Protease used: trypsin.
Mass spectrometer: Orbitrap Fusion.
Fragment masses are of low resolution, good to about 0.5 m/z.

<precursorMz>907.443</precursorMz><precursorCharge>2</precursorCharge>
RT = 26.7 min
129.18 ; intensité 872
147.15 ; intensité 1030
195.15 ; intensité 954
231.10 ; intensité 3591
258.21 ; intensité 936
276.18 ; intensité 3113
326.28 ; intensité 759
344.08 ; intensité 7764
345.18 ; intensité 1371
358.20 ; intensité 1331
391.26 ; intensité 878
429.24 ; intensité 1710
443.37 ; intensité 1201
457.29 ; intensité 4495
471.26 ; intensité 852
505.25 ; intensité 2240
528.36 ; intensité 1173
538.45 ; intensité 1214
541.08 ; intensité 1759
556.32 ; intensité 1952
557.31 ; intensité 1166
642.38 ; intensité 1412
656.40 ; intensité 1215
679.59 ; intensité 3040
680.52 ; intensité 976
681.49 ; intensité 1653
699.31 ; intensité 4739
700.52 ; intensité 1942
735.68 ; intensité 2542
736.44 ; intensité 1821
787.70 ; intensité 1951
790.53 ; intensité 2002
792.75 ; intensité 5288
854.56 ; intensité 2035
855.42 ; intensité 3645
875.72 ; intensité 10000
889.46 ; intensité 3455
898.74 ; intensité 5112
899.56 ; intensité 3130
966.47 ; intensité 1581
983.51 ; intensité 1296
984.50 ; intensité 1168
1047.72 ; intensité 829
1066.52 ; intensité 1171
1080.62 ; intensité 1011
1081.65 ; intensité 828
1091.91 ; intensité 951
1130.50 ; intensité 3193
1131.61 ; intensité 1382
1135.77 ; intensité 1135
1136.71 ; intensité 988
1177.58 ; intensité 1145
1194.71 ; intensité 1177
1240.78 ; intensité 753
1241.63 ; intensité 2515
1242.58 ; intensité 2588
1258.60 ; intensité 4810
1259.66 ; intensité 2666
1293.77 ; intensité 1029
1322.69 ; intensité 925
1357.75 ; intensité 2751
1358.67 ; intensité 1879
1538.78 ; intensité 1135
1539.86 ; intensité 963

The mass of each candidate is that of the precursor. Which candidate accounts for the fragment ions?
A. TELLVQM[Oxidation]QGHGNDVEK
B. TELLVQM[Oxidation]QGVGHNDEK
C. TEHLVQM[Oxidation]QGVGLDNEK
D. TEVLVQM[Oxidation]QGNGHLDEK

Candidate B: TELLVQM[Oxidation]QGVGHNDEK.

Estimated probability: 0.99
Peaks accounted for:
147.15  y1
276.18  y2
391.26  y3
505.25  y4
642.38  y5
699.31  y6
855.42  y8
983.51  y9
1130.50  y10
1258.60  y11
1357.75  y12
679.59  y12^2
792.75  y14^2
231.10  b2
344.08  b3
457.29  b4
556.32  b5
1538.78  b14
129.18  y1-18
258.21  y2-18
966.47  y9-17
1240.78  y11-18
1241.63  y11-17
326.28  b3-18
538.45  b5-18
429.24  a4
528.36  a5
656.40  a6
898.74  p-18^2
1131.61  y10 13C
1259.66  y11 13C
1358.67  y12 13C
1539.86  b14 13C